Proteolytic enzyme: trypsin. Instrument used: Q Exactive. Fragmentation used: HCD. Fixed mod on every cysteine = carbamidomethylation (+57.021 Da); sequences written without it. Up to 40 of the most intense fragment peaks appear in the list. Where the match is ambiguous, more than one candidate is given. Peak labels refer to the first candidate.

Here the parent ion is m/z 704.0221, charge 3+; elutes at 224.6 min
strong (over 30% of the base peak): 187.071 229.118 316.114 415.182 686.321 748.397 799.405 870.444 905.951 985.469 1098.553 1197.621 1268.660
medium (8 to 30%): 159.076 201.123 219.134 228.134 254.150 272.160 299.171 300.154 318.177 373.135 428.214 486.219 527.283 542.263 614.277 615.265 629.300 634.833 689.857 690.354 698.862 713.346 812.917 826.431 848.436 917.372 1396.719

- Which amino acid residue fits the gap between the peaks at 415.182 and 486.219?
  That is a gap of 71.037, so it matches alanine (A) (residue mass 71.037).

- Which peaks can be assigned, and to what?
  m/z 318.18: y4
m/z 542.26: y6 +SH
m/z 629.30: y7 +S
m/z 686.32: y8 +G
m/z 799.41: y9 +I
m/z 870.44: y10 +A
m/z 985.47: y11 +D
m/z 1098.55: y12 +I
m/z 1197.62: y13 +V
m/z 1268.66: y14 +A
m/z 634.83: y14²⁺
m/z 1396.72: y15 +Q
m/z 698.86: y15²⁺
m/z 748.40: y16²⁺ +V
m/z 812.92: y17²⁺ +E
m/z 848.44: y18²⁺ +A
m/z 905.95: y19²⁺ +D
m/z 187.07: b2 +AD
m/z 300.15: b3 +I
m/z 415.18: b4 +D
m/z 486.22: b5 +A
m/z 615.27: b6 +E
m/z 689.86: y15-H2O²⁺
m/z 690.35: y15-NH3²⁺
m/z 159.08: a2
m/z 272.16: a3
m/z 201.12: int(DI-CO)
m/z 228.13: int(VQ)
m/z 229.12: int(DI)
m/z 299.17: int(VQA)
m/z 316.11: int(DAE)
m/z 428.21: int(AEVQ)

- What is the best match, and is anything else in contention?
  ADIDAEVQAVIDAIGSSHGGGK
Confidence: 99%

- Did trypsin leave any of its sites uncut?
  Zero.

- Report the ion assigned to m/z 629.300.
  The signal at m/z 629.300 corresponds to y7, namely the last 7 residues (SSHGGGK), charge 1+.

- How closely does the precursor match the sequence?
  The error is +5.0 ppm relative to the theoretical m/z of 704.0186.

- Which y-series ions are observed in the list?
  y4, y6, y7, y8, y9, y10, y11, y12, y13, y14, y15, y16, y17, y18 and y19.